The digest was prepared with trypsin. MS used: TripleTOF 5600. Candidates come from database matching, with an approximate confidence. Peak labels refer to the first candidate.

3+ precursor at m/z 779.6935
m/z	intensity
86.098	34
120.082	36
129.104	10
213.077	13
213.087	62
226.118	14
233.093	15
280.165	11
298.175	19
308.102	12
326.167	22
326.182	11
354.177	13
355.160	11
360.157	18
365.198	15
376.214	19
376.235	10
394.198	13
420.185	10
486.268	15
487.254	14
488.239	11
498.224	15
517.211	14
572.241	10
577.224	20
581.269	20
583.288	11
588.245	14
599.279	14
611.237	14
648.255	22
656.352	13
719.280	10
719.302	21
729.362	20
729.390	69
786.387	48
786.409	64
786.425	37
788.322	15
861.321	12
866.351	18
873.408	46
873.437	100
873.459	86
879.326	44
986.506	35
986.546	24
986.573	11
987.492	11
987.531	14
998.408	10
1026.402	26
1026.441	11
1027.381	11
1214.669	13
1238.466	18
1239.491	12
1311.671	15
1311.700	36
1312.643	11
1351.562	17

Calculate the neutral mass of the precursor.
Neutral mass = 3 × (m/z − 1.00728) = 2336.059 Da.

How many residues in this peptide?
The peptide has 21 residues.

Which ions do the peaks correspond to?
376.214 y3 +TQK, 729.390 y6 +PQQ, 365.198 y6²⁺, 786.409 y7 +G, 873.437 y8 +S, 986.546 y9 +I, 1311.700 y12 +PDI, 656.352 y12²⁺, 233.093 b2 +MT, 577.224 b5 +SQE, 648.255 b6 +A, 719.302 b7 +A, 879.326 b8 +C(+57.02), 1026.402 b9 +F, 1238.466 b11 +PD, 1351.562 b12 +I, 486.268 y4-H2O, 487.254 y4-NH3, 861.321 b8-H2O, 998.408 a9, 213.087 int PD, 226.118 int PQ, 354.177 int PQQ, 360.157 int FPD, 86.098 L/I immonium, 120.082 F immonium

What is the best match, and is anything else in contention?
MTSQEAAC(+57.02)FPDIISGPQQTQK
Conf.: confident, 99%

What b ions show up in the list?
b2, b5, b6, b7, b8, b9, b11 and b12.

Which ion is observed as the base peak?
m/z 873.437 corresponds to y8, i.e. the last 8 residues (SGPQQTQK), charge 1+.

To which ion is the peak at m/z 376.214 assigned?
Assignment for m/z 376.214: y3, i.e. the last 3 residues (TQK), charge 1+.